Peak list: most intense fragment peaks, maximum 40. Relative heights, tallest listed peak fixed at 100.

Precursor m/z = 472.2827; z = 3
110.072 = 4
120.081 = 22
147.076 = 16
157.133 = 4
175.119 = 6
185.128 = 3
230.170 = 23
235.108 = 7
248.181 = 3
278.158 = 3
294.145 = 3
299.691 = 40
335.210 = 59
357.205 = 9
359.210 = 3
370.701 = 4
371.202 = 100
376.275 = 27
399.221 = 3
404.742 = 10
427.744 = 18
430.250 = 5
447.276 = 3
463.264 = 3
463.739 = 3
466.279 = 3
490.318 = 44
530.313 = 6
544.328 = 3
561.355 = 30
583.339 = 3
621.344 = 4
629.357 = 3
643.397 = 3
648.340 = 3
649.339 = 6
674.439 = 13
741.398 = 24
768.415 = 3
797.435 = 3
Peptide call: (tmt)-AFLDLYSK(tmt) - 15%; alternatively (tmt)-AFLLDYSK(tmt) - 15%; alternatively anything else - 70%
Identified fragments (best match):
110.072 = 4 [none]
120.081 = 22 [Imm-F]
147.076 = 16 [none]
157.133 = 4 [none]
175.119 = 6 [none]
185.128 = 3 [none]
230.170 = 23 [whole tag]
235.108 = 7 [none]
248.181 = 3 [none]
278.158 = 3 [none]
294.145 = 3 [none]
299.691 = 40 [none]
335.210 = 59 [none]
357.205 = 9 [none]
359.210 = 3 [none]
370.701 = 4 [none]
371.202 = 100 [none]
376.275 = 27 [y1]
399.221 = 3 [none]
404.742 = 10 [none]
427.744 = 18 [y5²⁺]
430.250 = 5 [none]
447.276 = 3 [none]
463.264 = 3 [none]
463.739 = 3 [none]
466.279 = 3 [p-H2O³⁺]
490.318 = 44 [none]
530.313 = 6 [none]
544.328 = 3 [none]
561.355 = 30 [b3]
583.339 = 3 [none]
621.344 = 4 [none]
629.357 = 3 [none]
643.397 = 3 [none]
648.340 = 3 [none]
649.339 = 6 [none]
674.439 = 13 [none]
741.398 = 24 [none]
768.415 = 3 [none]
797.435 = 3 [none]

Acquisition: Sample source (organism): Oceanidesulfovibrio marinus. The sample: run type: fraction series; strain: CS1; material: cells. Proteins were digested with trypsin. Setup: Q Exactive Plus, HCD.